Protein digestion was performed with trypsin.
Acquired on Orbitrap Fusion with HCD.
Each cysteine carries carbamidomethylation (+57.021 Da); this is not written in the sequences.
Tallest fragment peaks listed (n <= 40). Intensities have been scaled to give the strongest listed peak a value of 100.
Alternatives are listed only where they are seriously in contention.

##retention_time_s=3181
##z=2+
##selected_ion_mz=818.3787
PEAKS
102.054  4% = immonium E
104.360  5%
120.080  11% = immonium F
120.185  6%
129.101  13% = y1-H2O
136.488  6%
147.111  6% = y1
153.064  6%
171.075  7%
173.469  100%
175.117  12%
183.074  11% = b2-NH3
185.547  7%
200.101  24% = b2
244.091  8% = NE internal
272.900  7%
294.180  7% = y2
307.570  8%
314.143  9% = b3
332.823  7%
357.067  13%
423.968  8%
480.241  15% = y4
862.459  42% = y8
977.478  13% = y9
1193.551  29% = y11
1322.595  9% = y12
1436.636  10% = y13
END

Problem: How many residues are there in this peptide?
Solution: 15 amino acid residues.

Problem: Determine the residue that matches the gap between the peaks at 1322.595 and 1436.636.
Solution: Measured gap 114.041 versus residue mass 114.043: a match to asparagine (N).

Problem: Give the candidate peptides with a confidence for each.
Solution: AQNESEDPSVVGEFK
Est. probability: 99%

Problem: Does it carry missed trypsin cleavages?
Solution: The peptide contains none.

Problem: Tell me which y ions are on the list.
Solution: y1, y2, y4, y8, y9, y11, y12 and y13.

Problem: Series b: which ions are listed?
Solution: b2 and b3.